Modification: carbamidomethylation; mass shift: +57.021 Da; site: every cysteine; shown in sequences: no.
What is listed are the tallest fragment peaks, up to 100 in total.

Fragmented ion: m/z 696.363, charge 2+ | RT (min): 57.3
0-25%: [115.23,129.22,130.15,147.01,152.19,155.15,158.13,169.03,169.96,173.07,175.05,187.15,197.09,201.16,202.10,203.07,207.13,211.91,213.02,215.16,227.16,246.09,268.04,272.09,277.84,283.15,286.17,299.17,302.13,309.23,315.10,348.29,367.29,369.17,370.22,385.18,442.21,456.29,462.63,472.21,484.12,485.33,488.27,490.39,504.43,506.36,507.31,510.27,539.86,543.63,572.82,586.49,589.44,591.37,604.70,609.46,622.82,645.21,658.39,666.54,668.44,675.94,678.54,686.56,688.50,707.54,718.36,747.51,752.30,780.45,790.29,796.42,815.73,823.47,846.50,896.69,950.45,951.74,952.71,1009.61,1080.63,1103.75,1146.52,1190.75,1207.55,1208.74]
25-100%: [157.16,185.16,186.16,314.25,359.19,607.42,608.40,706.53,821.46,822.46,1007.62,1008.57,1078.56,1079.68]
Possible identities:
#1 LAEAGEDVTFIAR: 0.99
PTMs: none
Chemical formula: C61H98N16O21
Matched intensity: 44%
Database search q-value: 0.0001
From protein: 2-dehydropantoate 2-reductase (panE, A0A1S1P5D4)
Position in protein: 19-31
Organism: Methylorubrum extorquens
Neutral mass: 1390.711 Da
Residues whose order the peaks leave open: L1-A2
Peak annotations: 185.16 = b2; 157.16 = a2; 607.42 = y5; 1007.62 = y9; 821.46 = y7; 314.25 = b3; 706.53 = y6; 1078.56 = y10; 359.19 = y3; 246.09 = y2; 950.45 = y8; 506.36 = y4; 385.18 = b4; 175.05 = y1; 707.54 = y6 M+1; 367.29 = b4-H2O; 1207.55 = y11; 286.17 = a3; 688.50 = y6-H2O; 589.44 = y5-H2O; 1146.52 = b11; 442.21 = b5; 488.27 = y4-H2O; 668.44 = b7-H2O

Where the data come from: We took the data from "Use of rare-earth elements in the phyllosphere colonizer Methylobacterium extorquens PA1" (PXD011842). Origin (species): Methylorubrum extorquens PA1. Experimental condition: strain: PA1; material: bacterial cells. Cleaved with trypsin. Acquired on Orbitrap Fusion with HCD. MS2 resolution: low (0.5 m/z tolerance).